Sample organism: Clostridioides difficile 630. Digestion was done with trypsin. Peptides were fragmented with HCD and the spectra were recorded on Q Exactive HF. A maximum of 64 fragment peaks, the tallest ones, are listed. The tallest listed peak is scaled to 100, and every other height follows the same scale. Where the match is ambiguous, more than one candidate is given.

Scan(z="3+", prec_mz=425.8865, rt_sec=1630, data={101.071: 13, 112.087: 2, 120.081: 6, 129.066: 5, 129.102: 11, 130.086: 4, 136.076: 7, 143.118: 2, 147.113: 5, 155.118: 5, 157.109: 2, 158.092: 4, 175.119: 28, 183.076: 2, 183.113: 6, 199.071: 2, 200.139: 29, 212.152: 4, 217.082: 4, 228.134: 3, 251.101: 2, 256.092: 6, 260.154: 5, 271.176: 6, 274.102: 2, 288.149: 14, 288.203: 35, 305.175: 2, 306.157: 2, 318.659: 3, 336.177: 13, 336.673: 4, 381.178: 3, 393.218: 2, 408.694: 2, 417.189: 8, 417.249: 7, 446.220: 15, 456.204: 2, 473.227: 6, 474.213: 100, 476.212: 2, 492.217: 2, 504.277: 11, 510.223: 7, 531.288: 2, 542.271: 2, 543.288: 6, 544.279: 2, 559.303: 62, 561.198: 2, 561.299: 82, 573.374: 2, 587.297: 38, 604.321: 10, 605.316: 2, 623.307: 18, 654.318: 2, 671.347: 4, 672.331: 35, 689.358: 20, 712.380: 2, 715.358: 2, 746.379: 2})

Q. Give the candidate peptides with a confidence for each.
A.
#1 RMQ(deam)GLQGSEIR - 0.99

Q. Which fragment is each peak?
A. 101.071 -> Q immonium, 112.087 -> R-NH3 immonium, 157.109 -> y(1)-H2O+, 158.092 -> y(1)-NH3+, 175.119 -> y(1)+, 199.071 -> internal SE-H2O, 217.082 -> internal SE, 256.092 -> internal GSE-H2O, 260.154 -> a(2)+, 271.176 -> y(2)-NH3+, 274.102 -> internal GSE, 288.149 -> b(2)+, 288.203 -> y(2)+, 336.177 -> y(6)-H2O++, 336.673 -> y(6)-NH3++, 417.189 -> b(3)+, 417.249 -> y(3)+, 446.220 -> a(4)+, 456.204 -> b(4)-H2O+, 474.213 -> b(4)+, 504.277 -> y(4)+, 542.271 -> b(10)-H2O++, 543.288 -> y(5)-H2O+, 559.303 -> a(5)+, 561.299 -> y(5)+, 587.297 -> b(5)+, 671.347 -> y(6)-H2O+, 672.331 -> y(6)-NH3+, 689.358 -> y(6)+, 715.358 -> b(6)+

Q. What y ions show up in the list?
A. y1, y2, y3, y4, y5 and y6.

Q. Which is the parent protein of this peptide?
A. Aminotransferase (CD630_36640, Q181R8), residues 8 to 18.

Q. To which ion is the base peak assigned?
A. The ion b(4)+ gives the peak at m/z 474.213; it corresponds to the first 4 residues (RMQG), charge 1+.

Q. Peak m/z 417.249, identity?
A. The signal at m/z 417.249 corresponds to y(3)+, namely the last 3 residues (EIR), charge 1+.